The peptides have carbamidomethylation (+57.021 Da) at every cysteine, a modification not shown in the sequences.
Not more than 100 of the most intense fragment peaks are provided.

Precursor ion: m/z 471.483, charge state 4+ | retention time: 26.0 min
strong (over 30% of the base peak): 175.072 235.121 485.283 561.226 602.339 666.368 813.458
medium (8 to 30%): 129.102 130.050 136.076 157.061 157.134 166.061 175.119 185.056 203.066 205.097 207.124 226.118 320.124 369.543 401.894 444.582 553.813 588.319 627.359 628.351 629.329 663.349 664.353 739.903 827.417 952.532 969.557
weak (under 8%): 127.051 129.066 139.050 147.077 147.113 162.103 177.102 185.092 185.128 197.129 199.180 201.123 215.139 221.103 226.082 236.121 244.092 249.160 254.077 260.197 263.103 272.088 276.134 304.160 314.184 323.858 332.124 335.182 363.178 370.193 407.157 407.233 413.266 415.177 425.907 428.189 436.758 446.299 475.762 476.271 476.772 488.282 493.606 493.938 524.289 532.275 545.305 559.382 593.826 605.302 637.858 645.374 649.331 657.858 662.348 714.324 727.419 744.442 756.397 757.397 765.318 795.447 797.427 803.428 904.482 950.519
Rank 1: DSSDFGAPHPQVQSVRR [confident]
Calculated mass: 1881.9082 Da | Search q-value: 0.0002 | From protein: Beta-crystallin B2 (CRYBB2, P43320) | Order not fixed by the main ion series: D1-S2, S3-D4, Q13-R16
Assignments:
  129.066 int(GA)
  175.072 a2+
  175.119 y1+
  177.102 int(FG-CO)
  185.056 b2-H2O+
  203.066 b2+
  205.097 int(FG)
  207.124 int(PH-CO)
  226.118 int(PQ)
  235.121 int(PH)
  263.103 int(DF)
  272.088 b3-H2O+
  276.134 int(FGA)
  314.184 y5-H2O++
  320.124 int(DFG)
  323.858 y8+++
  363.178 int(HPQ)
  369.543 y9+++
  401.894 y10+++
  407.157 int(SDFG)
  413.266 y3-NH3+
  436.758 y7++
  444.582 y12+++
  476.772 y8-NH3++
  485.283 y8++
  493.606 y13+++
  493.938 y13+++ 13C
  545.305 y9-NH3++
  553.813 y9++
  593.826 y10-NH3++
  602.339 y10++
  628.351 y5-NH3+
  637.858 y11++
  645.374 y5+
  657.858 y12-NH3++
  666.368 y12++
  727.419 y6-NH3+
  739.903 y13++
  744.442 y6+
  952.532 y8-NH3+
  969.557 y8+

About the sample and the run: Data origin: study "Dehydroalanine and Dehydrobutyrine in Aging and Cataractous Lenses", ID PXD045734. In terms of species, the sample is from Homo sapiens. The study quantifies dehydroalanine and dehydrobutyrine modifications on human lens proteins as a function of donor age and age-related nuclear cataract. Lenses from donors of different age groups, with or without cataract, were dissected into regions and fractionated by solubility before label-free proteomics. Protein cleavage by trypsin. Instrument and fragmentation method: Q Exactive, HCD.